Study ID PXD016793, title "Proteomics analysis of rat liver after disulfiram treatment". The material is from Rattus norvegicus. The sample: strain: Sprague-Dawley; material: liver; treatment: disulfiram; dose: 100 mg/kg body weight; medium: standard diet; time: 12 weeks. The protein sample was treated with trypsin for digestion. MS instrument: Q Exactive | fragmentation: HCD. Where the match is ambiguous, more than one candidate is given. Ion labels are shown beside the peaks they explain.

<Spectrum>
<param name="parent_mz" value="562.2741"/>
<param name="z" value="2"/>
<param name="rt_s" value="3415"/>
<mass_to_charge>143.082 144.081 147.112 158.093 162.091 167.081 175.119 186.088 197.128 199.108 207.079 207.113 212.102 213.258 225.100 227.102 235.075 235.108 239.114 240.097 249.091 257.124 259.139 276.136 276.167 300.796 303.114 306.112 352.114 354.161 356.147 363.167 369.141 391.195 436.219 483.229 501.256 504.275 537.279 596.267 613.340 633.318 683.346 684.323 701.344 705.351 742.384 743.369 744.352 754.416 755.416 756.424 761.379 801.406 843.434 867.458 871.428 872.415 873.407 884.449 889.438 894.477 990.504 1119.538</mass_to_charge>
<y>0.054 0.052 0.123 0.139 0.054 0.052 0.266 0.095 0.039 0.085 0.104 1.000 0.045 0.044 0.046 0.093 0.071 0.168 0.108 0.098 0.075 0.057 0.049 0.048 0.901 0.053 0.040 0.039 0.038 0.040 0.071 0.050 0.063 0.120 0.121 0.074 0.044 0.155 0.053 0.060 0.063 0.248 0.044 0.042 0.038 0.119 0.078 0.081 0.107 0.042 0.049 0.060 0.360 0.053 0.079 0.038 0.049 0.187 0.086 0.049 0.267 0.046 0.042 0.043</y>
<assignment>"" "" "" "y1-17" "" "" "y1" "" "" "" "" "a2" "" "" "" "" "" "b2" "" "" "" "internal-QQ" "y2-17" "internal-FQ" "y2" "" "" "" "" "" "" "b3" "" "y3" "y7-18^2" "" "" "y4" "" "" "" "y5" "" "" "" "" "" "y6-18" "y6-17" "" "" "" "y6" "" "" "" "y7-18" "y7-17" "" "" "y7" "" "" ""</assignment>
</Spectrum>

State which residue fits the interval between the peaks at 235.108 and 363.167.
The step is 128.059; glutamine (Q) has residue mass 128.059 and matches it.

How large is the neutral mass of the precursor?
The calculation (m/z − 1.00728) × 2 returns 1122.534 Da.

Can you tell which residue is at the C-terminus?
It is arginine (R).

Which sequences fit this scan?
SFQQELDTR
Match probability: 99%

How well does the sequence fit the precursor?
Calculation gives m/z 562.2726, hence an error of +2.8 ppm.

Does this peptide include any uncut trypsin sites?
Missed sites: 0.